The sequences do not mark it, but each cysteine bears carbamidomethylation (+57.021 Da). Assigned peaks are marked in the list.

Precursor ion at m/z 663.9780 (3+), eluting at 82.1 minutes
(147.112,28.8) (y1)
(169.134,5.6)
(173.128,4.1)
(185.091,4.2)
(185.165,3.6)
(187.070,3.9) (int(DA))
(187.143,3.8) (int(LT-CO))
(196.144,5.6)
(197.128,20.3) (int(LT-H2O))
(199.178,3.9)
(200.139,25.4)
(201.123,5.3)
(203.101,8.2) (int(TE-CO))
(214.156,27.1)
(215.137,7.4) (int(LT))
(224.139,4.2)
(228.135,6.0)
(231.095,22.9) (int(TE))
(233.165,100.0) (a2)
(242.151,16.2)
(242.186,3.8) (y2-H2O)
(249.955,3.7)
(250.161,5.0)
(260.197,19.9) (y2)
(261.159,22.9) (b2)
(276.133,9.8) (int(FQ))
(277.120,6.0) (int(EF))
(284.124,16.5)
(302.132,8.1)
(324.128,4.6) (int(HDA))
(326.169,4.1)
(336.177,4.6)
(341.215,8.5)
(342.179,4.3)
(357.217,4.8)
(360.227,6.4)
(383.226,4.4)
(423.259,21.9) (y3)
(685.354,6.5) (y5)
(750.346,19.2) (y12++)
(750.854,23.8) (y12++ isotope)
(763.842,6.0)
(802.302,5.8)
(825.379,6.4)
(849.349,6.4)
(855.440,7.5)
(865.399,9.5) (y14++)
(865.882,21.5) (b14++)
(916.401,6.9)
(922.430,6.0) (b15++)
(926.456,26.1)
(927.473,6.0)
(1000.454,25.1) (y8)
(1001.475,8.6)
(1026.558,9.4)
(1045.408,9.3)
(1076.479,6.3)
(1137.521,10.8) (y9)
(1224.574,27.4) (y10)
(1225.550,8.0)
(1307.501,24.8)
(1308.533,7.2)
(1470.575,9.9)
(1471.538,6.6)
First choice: FLTEFQSHDAEFDYLK 0.99
Molecular formula: C93H128N20O29; Theoretical neutral mass: 1988.9156 Da; Mass error: -1.7 ppm; Explained intensity: 56%; Bonds covered: 9 of 15; Protein: Protein phosphatase PP2A regulatory subunit B (CDC55, Q00362); Measured neutral mass: 1988.912 Da

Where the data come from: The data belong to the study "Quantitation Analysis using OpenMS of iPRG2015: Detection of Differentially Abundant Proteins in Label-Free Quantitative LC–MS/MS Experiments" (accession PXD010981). Organism: Saccharomyces cerevisiae. Enzyme: trypsin. Fragmentation: HCD; instrument: Q Exactive.